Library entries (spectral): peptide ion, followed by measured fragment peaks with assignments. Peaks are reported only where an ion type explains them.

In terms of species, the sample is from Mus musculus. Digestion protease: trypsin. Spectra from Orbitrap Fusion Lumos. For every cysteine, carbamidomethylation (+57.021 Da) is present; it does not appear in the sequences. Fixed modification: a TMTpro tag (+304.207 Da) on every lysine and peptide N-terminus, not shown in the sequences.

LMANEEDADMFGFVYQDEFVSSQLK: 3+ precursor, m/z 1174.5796
BEGIN PEAKS
Mz 104.0537 Int 17 [immonium M]
Mz 120.0815 Int 69 [immonium F]
Mz 136.0764 Int 48 [immonium Y]
Mz 244.0938 Int 17 [internal-NE]
Mz 277.1174 Int 15 [internal-EF]
Mz 292.1301 Int 20 [internal-YQ]
Mz 305.2156 Int 41 [intact tag]
Mz 373.1376 Int 17 [internal-NEE]
Mz 407.1576 Int 19 [internal-YQD]
Mz 418.3007 Int 65 [b1]
Mz 451.3228 Int 100 [y1]
Mz 549.3417 Int 64 [b2]
Mz 564.4083 Int 52 [y2]
Mz 620.3791 Int 62 [b3]
Mz 692.4687 Int 19 [y3]
Mz 734.4214 Int 59 [b4]
Mz 779.4977 Int 36 [y4]
Mz 863.4681 Int 58 [b5]
Mz 866.5281 Int 73 [y5]
Mz 965.6033 Int 21 [y6]
Mz 992.5166 Int 30 [b6]
Mz 1107.5353 Int 34 [b7]
Mz 1293.5955 Int 76 [b9]
END PEAKS
How sure: 0.99

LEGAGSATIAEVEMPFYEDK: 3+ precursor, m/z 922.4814
BEGIN PEAKS
Mz 120.0811 Int 26 [immonium F]
Mz 201.0890 Int 29 [internal-AE]
Mz 217.1352 Int 30 [internal-PF-CO]
Mz 245.1280 Int 37 [internal-PF]
Mz 451.3238 Int 79 [y1]
Mz 547.3489 Int 25 [b2]
Mz 566.3515 Int 43 [y2]
Mz 675.3959 Int 46 [b4]
Mz 695.3976 Int 23 [y3]
Mz 732.4301 Int 40 [b5]
Mz 801.4448 Int 27 [b6-H2O]
Mz 819.4500 Int 39 [b6]
Mz 858.4553 Int 32 [y4]
Mz 890.4855 Int 38 [b7]
Mz 973.5311 Int 86 [b8-H2O]
Mz 991.5370 Int 100 [b8]
Mz 1005.5377 Int 29 [y5]
Mz 1102.5834 Int 90 [y6]
END PEAKS
How sure: 0.99

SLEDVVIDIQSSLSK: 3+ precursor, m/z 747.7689
BEGIN PEAKS
Mz 101.0715 Int 5 [immonium Q]
Mz 185.1646 Int 4 [internal-VI-CO]
Mz 198.0881 Int 4 [internal-QS-H2O]
Mz 201.1243 Int 12 [internal-SL]
Mz 213.1607 Int 5 [internal-VI]
Mz 216.0989 Int 4 [internal-QS]
Mz 229.1195 Int 7 [internal-ID]
Mz 242.1503 Int 5 [internal-IQ]
Mz 305.2159 Int 7 [intact tag]
Mz 328.1885 Int 9 [internal-VID]
Mz 392.2476 Int 6 [b1]
Mz 451.3216 Int 29 [y1]
Mz 505.3325 Int 9 [b2]
Mz 538.3539 Int 53 [y2]
Mz 634.3732 Int 11 [b3]
Mz 651.4387 Int 14 [y3]
Mz 720.4612 Int 2 [y4-H2O]
Mz 738.4697 Int 16 [y4]
Mz 749.4027 Int 100 [b4]
Mz 825.5033 Int 17 [y5]
Mz 848.4714 Int 83 [b5]
Mz 919.5499 Int 3 [a6]
Mz 936.5317 Int 4 [y6-NH3]
Mz 947.5397 Int 48 [b6]
Mz 953.5577 Int 6 [y6]
Mz 1060.6307 Int 7 [b7]
Mz 1175.6525 Int 30 [b8]
END PEAKS
How sure: 0.99

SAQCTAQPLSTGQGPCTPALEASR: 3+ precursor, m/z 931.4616
BEGIN PEAKS
Mz 101.0712 Int 35 [immonium Q]
Mz 175.1198 Int 28 [y1]
Mz 183.1507 Int 43 [internal-PL-CO]
Mz 211.1457 Int 25 [internal-PL]
Mz 372.2051 Int 29 [y7++]
Mz 463.2888 Int 33 [b2]
Mz 591.3447 Int 64 [b3]
Mz 743.4086 Int 100 [y7]
Mz 751.3773 Int 35 [b4]
Mz 844.4529 Int 21 [y8]
Mz 852.4240 Int 35 [b5]
Mz 923.4677 Int 53 [b6]
Mz 1004.4786 Int 20 [y9]
Mz 1051.5210 Int 67 [b7]
Mz 1101.5419 Int 44 [y10]
Mz 1158.5643 Int 70 [y11]
END PEAKS
How sure: 0.99